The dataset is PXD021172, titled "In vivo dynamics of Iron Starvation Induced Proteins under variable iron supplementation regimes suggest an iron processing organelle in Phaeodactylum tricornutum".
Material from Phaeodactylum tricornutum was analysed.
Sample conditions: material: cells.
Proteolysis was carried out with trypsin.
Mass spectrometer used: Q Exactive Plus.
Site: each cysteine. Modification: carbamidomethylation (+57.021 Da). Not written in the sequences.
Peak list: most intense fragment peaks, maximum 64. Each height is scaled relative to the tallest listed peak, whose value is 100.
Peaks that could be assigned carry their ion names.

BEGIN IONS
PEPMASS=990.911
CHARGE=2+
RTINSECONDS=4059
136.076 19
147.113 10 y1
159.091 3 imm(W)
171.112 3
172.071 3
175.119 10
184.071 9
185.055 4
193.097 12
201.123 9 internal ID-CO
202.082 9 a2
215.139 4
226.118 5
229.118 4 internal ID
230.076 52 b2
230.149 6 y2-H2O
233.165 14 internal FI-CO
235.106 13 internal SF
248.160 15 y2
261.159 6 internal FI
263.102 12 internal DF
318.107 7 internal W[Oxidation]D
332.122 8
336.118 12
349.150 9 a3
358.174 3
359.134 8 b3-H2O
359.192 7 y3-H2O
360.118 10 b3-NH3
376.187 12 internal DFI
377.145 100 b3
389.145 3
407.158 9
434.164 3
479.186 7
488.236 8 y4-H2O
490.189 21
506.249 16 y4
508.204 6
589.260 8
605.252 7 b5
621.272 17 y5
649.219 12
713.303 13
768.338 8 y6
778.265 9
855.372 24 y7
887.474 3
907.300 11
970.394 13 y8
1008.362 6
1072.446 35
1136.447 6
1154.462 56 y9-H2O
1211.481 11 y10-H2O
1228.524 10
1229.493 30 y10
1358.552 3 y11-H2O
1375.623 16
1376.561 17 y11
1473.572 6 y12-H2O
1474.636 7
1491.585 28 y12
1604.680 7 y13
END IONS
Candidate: NDFIDFGW[Oxidation]DSFDEETK
ID confidence: 0.75
Also possible: none of these - 0.25